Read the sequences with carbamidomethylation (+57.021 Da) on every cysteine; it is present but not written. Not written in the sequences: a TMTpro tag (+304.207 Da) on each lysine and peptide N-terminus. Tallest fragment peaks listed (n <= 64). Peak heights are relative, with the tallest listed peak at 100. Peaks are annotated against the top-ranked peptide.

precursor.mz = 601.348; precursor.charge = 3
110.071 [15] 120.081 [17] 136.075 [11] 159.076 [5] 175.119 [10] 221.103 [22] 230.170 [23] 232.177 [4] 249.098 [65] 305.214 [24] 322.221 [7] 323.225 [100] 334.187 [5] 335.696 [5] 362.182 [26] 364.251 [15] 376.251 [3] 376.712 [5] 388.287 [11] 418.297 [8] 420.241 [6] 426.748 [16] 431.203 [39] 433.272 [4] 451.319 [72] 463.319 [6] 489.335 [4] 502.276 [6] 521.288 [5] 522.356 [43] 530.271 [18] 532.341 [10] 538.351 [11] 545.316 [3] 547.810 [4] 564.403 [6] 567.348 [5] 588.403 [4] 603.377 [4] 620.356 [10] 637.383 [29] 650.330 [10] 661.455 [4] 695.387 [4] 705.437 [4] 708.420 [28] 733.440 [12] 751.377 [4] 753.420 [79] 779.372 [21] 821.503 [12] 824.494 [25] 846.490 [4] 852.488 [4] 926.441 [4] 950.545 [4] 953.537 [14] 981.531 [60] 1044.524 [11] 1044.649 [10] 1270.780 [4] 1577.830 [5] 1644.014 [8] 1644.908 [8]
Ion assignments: 451.319 (y_1); 522.356 (y_2); 637.383 (y_3); 708.420 (y_4); 821.503 (y_5); 950.545 (y_6); 753.420 (b_4); 852.488 (b_5); 426.748 (b_5(2+)); 981.531 (b_6); 547.810 (b_7(2+)); 620.356 (y_3-NH3); 824.494 (a_5); 953.537 (a_6); 110.071 (imm(H)); 305.214 (cleaved tag)
Leading candidate: Q[Ammonia-loss]HLSVELADAK (confidence 30%)

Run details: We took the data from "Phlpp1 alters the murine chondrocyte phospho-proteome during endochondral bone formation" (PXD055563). Organism of origin: Mus musculus. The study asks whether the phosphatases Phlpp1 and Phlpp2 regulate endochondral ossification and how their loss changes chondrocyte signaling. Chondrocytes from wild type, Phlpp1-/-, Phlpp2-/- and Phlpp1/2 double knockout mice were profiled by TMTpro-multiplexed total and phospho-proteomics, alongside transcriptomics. Sample details: material: chondrocytes; extract: total protein (unenriched); fraction: 04. Proteolysis was carried out with trypsin. Recorded on Orbitrap Fusion Lumos.